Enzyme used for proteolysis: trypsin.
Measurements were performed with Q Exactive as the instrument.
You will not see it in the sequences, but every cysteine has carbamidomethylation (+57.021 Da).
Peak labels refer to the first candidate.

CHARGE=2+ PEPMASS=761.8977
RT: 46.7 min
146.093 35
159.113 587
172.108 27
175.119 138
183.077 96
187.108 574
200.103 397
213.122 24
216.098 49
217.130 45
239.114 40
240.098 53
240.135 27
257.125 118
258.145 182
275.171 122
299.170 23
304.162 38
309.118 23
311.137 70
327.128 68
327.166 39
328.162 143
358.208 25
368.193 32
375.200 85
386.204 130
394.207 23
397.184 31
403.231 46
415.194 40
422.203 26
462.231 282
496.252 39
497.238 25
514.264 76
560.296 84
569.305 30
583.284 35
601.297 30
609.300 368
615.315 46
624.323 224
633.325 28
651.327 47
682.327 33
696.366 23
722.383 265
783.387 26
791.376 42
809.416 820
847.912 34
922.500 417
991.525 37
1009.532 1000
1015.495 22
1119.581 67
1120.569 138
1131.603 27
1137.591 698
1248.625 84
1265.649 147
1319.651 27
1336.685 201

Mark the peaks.
a2 159.113, int AQ-CO 172.108, y1 175.119, b2 187.108, int AQ 200.103, int QS 216.098, b3-H2O 240.135, int QQ 257.125, b3 258.145, int VAQ 299.170, y2 304.162, int AQQ 328.162, a4 358.208, b4-H2O 368.193, y3 375.200, b4 386.204, int AQQS 415.194, y4 462.231, b5-H2O 496.252, b5-NH3 497.238, b5 514.264, y10-H2O^2+ 560.296, y10^2+ 569.305, b6-H2O 583.284, b6 601.297, y5 609.300, y11-H2O^2+ 624.323, y11^2+ 633.325, b7-H2O 696.366, y6 722.383, y7 809.416, y8 922.500, y9-H2O 991.525, y9 1009.532, y10-H2O 1119.581, y10-NH3 1120.569, y10 1137.591, y11-NH3 1248.625, y11 1265.649, y12-NH3 1319.651, y12 1336.685

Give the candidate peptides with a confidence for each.
SVAQQSLSLFSAER (almost certain)

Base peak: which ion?
The m/z 1009.532 peak is y9, meaning the last 9 residues (SLSLFSAER), charge 1+.

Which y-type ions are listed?
y1, y2, y3, y4, y5, y6, y7, y8, y9, y10, y11 and y12.

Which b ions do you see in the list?
b2, b3, b4, b5 and b6.